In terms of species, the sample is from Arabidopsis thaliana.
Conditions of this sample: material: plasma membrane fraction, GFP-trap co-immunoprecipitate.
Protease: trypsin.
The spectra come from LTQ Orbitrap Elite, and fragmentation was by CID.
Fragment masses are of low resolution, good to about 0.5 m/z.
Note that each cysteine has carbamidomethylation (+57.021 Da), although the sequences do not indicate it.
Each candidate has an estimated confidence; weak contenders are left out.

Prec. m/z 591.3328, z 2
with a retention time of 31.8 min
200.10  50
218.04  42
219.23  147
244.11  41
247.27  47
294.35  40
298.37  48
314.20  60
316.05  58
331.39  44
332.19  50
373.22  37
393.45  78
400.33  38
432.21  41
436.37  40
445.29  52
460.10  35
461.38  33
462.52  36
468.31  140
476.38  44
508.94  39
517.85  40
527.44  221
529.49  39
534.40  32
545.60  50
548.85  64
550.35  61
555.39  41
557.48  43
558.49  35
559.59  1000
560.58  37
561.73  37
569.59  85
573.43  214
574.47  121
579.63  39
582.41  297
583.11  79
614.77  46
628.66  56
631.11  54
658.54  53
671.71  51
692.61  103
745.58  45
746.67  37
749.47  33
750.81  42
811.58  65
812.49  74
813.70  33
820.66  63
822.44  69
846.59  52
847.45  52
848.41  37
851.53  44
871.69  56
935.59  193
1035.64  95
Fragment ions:
- y3, 331.39
- y5, 545.60
- y6, 692.61
- y7, 820.66
- y8, 935.59
- y8^2, 468.31
- b2, 247.27
- b7, 851.53
- b9, 1035.64
- y5-18, 527.44
- a2, 219.23
- a4, 462.52
- p-18^2, 582.41
Peptide call: FVDKM(ox)ITLAK - near certain
Mods: oxidation on M5
Molecular formula: C54H92N12O15S
Precursor mass error: -1.3 ppm
Explained intensity: 29%
Bond coverage: 6 of 9
Precursor neutral mass: 1180.651 Da
Order taken from the database: F1-V2, I6-T7, L8-A9